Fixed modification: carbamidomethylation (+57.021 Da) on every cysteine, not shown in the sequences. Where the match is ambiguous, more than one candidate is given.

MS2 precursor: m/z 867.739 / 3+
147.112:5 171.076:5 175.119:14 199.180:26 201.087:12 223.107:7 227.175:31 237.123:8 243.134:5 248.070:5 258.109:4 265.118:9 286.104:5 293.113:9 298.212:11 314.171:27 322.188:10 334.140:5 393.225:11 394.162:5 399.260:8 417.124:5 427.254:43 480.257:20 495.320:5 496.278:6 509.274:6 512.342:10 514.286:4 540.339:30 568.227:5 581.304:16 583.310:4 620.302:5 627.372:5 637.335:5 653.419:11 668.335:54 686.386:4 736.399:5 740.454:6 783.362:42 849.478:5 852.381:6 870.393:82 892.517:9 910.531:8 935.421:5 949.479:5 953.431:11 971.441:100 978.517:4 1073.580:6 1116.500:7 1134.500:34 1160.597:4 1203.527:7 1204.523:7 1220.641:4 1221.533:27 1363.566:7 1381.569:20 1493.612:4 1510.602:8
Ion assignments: 175.119 = y1; 322.188 = y2; 393.225 = y3; 480.257 = y4; 581.304 = y5; 668.335 = y6; 783.362 = y7; 870.393 = y8; 971.441 = y9; 1134.500 = y10; 1221.533 = y11; 1381.569 = y12; 1510.602 = y13; 227.175 = b2; 298.212 = b3; 427.254 = b4; 540.339 = b5; 653.419 = b6; 740.454 = b7; 1220.641 = b11; 852.381 = y8-H2O; 953.431 = y9-H2O; 1116.500 = y10-H2O; 1203.527 = y11-H2O; 1363.566 = y12-H2O; 910.531 = b9-H2O; 1073.580 = b10-H2O; 199.180 = a2; 399.260 = a4; 512.342 = a5; 201.087 = int(AE); 237.123 = int(TY-CO); 243.134 = int(EI); 248.070 = int(CS); 265.118 = int(TY); 293.113 = int(YE); 314.171 = int(LAE); 394.162 = int(TYE); 1204.523 = y11-H2O 13C
Peptide: LLAEILSSTYECSYTSDSTSAFR (very strong)
Mods: only the fixed ones; Monoisotopic mass: 2600.1952 Da; Matched intensity: 86%; Backbone bonds with an ion: 19 of 22; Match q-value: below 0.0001; From protein: DNA-binding response regulator (B9G79_17160, A0A1Z3NCG6)

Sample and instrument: Recorded for this sample: organism: Bdellovibrio bacteriovorus; material: cells; extract: whole cell extract; method: Q Exactive, HCD, 120 min gradient. Digestion was done with trypsin. The experiment used HCD for fragmentation.